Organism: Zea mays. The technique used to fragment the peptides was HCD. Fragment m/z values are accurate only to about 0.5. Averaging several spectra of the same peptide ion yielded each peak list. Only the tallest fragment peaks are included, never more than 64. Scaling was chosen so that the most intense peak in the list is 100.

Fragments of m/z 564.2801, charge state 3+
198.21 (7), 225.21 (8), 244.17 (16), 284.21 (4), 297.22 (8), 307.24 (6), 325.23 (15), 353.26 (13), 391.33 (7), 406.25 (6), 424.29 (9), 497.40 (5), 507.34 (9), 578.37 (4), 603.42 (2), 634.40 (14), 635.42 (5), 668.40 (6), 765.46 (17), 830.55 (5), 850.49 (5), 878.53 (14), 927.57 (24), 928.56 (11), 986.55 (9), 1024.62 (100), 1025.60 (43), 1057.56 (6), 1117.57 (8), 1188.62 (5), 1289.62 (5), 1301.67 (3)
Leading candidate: AATAGASHPPYFEMIK
Conf.: 90%
Molecular formula: C77H115N19O22S | Calculated mass: 1689.8185 Da | Matched intensity: 48% | Backbone bonds with an ion: 4 of 15
Peak labels: 244.17: b3; 297.22: b4-H2O; 325.23: b8-H2O²⁺; 391.33: y3; 830.55: y6; 927.57: y7; 928.56: y7+i; 1024.62: y8 or b11; 1301.67: y11-H2O